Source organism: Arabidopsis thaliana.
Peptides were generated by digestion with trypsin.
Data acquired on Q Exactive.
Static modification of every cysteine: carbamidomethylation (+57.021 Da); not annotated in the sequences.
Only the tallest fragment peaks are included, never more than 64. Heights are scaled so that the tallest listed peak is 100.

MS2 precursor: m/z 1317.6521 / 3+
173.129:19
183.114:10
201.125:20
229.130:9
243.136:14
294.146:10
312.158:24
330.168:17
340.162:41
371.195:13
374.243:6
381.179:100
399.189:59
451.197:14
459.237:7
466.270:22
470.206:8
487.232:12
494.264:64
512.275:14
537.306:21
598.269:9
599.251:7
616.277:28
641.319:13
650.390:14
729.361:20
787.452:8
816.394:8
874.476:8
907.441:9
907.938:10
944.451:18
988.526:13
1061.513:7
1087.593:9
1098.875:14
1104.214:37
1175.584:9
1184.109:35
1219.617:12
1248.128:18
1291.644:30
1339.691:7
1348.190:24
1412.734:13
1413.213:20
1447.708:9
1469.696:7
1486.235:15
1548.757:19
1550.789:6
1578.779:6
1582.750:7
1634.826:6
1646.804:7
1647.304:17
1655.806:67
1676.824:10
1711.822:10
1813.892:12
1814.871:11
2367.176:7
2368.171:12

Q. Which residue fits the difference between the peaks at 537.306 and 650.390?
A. The spacing of 113.084 matches leucine or isoleucine (L/I), whose residue mass is 113.084.

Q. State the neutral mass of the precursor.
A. 3949.934 Da, from (m/z − 1.00728) × 3.

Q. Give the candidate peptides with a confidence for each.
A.
* (-17.03)-QSISLEPGGQFELSGAPLETLHQTCAEVNSHLYQVK: 99%

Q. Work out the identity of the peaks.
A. 173.129 is int SI-CO | 183.114 is int SI-H2O | 201.125 is int SI | 243.136 is int LE | 294.146 is b3-H2O | 312.158 is b3 | 330.168 is int SLE | 340.162 is int PGGQ | 371.195 is a4 | 374.243 is y3 | 381.179 is b4-H2O | 399.189 is b4 | 487.232 is int PGGQF | 494.264 is b5-H2O | 512.275 is b5 | 537.306 is y4 | 616.277 is int PGGQFE | 641.319 is b6 | 650.390 is y5 | 787.452 is y6 | 874.476 is y7 | 907.441 is y15 2+ | 907.938 is y15 2+ 13C | 988.526 is y8 | 1087.593 is y9 | 1175.584 is y20-NH3 2+ | 1184.109 is y20 2+ | 1219.617 is y21 2+ | 1248.128 is y22 2+ | 1291.644 is y23 2+ | 1339.691 is y24-NH3 2+ | 1348.190 is y24 2+ | 1447.708 is y12 | 1486.235 is y26 2+ | 1548.757 is y13 | 1578.779 is y28 2+ | 1582.750 is b30 2+ | 1646.804 is y30-H2O 2+ | 1647.304 is y30-NH3 2+ | 1655.806 is y30 2+ | 1676.824 is y14 | 1711.822 is y31-NH3 2+ | 1813.892 is y15 | 2367.176 is y20 | 2368.171 is y20 13C

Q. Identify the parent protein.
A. Glutamate--cysteine ligase, chloroplastic (GSH1, P46309), residues 162 to 197; number of other genes with the same peptide: 3.

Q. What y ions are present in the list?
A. y3, y4, y5, y6, y7, y8, y9, y12, y13, y14, y15, y20, y21, y22, y23, y24, y26, y28 and y30.

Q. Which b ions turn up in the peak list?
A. b3, b4, b5, b6 and b30.